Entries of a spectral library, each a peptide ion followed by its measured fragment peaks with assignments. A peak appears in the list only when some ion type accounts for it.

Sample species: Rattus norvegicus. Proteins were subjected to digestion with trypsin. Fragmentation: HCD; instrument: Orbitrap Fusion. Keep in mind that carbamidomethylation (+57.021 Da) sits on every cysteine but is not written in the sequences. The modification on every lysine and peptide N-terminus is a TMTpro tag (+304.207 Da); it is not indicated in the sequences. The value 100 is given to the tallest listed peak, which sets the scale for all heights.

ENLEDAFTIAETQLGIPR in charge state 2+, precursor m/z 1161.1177
120.081;10 <immonium F>
157.108;5 <y1-H2O>
158.092;6 <y1-NH3>
175.119;27 <y1>
230.113;9 <int. TQ>
242.149;7 <int. QL>
254.161;4 <y2-H2O>
255.145;52 <y2-NH3>
272.172;63 <y2>
299.172;5 <int. QLG>
305.214;37 <whole tag>
339.167;7 <int. NLE-H2O>
357.177;5 <int. NLE>
385.255;11 <y3>
400.219;9 <int. TQLG>
406.262;31 <a1>
434.257;100 <b1>
442.277;30 <y4>
520.304;11 <a2>
548.300;79 <b2>
555.361;18 <y5>
633.388;26 <a3>
661.383;41 <b3>
683.418;12 <y6>
762.432;9 <a4>
784.467;51 <y7>
790.426;35 <b4>
888.428;5 <b5-NH3>
905.453;81 <b5>
913.510;13 <y8>
914.518;14 <y8 13C>
976.489;36 <b6>
984.545;35 <y9>
1095.561;8 <a7>
1097.629;14 <y10>
1098.631;18 <y10 13C>
1123.559;18 <b7>
1152.614;16 <prec-NH3²⁺>
1153.107;25 <prec-NH3²⁺ 13C>
1198.677;22 <y11>
1199.681;28 <y11 13C>
1206.596;14 <b8-H2O>
1224.606;11 <b8>
1319.676;4 <b9-H2O>
1320.682;4 <b9-H2O 13C>
1337.693;7 <b9>
1345.747;15 <y12>
1408.724;6 <b10>
1416.782;48 <y13>
1514.793;5 <y14-NH3>
1531.812;9 <y14>
1537.764;4 <b11>
Assignment confidence: 99%

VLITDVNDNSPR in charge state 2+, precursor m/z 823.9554
158.092;4 <y1-NH3>
175.119;15 <y1>
230.077;4 <int. ND>
255.145;32 <y2-NH3>
272.171;22 <y2>
305.214;43 <whole tag>
342.177;6 <y3-NH3>
359.203;8 <y3>
376.288;28 <a1>
404.283;58 <b1>
431.152;2 <int. NDNS>
455.236;3 <y4-H2O>
456.220;12 <y4-NH3>
473.246;100 <y4>
489.373;3 <a2>
517.367;35 <b2>
571.248;3 <y5-NH3>
588.273;5 <y5>
602.456;2 <a3>
630.451;17 <b3>
685.290;5 <y6-NH3>
702.316;3 <y6>
731.498;5 <b4>
784.358;4 <y7-NH3>
801.385;57 <y7>
815.445;5 <prec-NH3²⁺>
846.526;18 <b5>
916.411;6 <y8>
945.596;5 <b6>
1017.459;14 <y9>
1130.544;13 <y10>
1174.664;7 <b8>
1243.627;24 <y11>
Assignment confidence: 99%

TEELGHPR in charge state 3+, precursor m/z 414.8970
157.109;2 <y1-H2O>
158.092;9 <y1-NH3>
167.093;18 <int. GH-CO>
171.113;1 <int. LG>
175.119;46 <y1>
195.088;30 <int. GH>
205.119;12 <y3²⁺>
231.097;2 <int. EE-CO>
233.630;7 <y4²⁺>
235.119;5 <int. HP>
241.082;5 <int. EE-H2O>
254.161;6 <y2-H2O>
255.145;57 <y2-NH3>
259.092;2 <int. EE>
272.172;100 <y2>
290.172;1 <y5²⁺>
292.141;2 <int. GHP>
305.214;15 <whole tag>
308.172;12 <int. LGH>
378.267;12 <a1>
391.221;1 <y3-H2O>
392.204;3 <y3-NH3>
406.262;47 <b1>
409.218;1 <prec-NH3³⁺>
409.231;11 <y3>
437.214;1 <int. ELGH>
449.226;6 <y4-NH3>
466.252;80 <y4>
507.310;19 <a2>
517.294;9 <b2-H2O>
535.305;65 <b2>
562.309;4 <y5-NH3>
579.336;22 <y5>
636.352;19 <a3>
646.336;3 <b3-H2O>
664.347;37 <b3>
690.368;3 <y6-H2O>
708.378;9 <y6>
777.431;4 <b4>
819.410;1 <y7-H2O>
834.454;4 <b5>
837.421;4 <y7>
Assignment confidence: 99%

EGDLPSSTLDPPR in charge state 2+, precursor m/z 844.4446
158.092;1 <y1-NH3>
175.119;27 <y1>
255.145;3 <y2-NH3>
272.171;4 <y2>
305.214;4 <whole tag>
351.214;8 <y3-H2O>
352.198;8 <y3-NH3>
369.224;100 <y3>
406.262;1 <a1>
434.257;5 <b1>
491.278;1 <b2>
606.305;18 <b3>
691.394;2 <a4>
719.389;7 <b4>
903.477;1 <b6>
1082.582;1 <y10>
1319.665;2 <b10>
Assignment confidence: 99%